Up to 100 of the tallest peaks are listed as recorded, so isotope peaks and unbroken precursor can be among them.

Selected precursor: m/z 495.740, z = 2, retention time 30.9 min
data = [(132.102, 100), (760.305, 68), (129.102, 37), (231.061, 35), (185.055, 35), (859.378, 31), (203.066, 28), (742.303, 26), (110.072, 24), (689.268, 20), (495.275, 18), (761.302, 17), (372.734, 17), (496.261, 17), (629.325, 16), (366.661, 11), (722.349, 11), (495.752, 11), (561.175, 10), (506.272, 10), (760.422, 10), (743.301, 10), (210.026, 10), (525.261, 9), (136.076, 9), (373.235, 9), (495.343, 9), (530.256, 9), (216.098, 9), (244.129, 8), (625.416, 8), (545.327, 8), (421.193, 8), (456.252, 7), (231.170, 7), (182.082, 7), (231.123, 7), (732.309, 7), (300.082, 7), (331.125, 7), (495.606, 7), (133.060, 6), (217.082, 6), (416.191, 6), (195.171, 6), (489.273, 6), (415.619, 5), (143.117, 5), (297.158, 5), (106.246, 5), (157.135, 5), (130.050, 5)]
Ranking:
* DDSQDKAVL	99%
Molecular formula: C40H67N11O18 | Theoretical neutral mass: 989.4666 Da | Bonds covered: 6 of 8 | Neutral mass: 989.465 Da | Order not shown by the fragments: S3-Q4
Ions assigned: 132.102 y1; 203.066 a2; 216.098 int SQ; 231.061 b2; 231.170 y2; 244.129 int DK; 300.082 b3-18; 331.125 int DSQ; 421.193 b8-18^2; 545.327 y5; 561.175 b5; 689.268 b6; 732.309 a7; 742.303 b7-18; 743.301 b7-18 13C; 760.305 b7; 760.422 y7; 761.302 b7 13C; 859.378 b8

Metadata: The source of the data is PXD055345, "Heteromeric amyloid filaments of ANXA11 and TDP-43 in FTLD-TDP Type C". Material from Homo sapiens was analysed. Sample conditions: material: prefrontal cortex, sarkosyl-insoluble filament extract; clinical group: FTLD-TDP type C; extract: sarkosyl-insoluble, chymotrypsin digest; fraction: 5. Enzyme: chymotrypsin. The instrument was Q Exactive Plus, and the fragmentation method was HCD.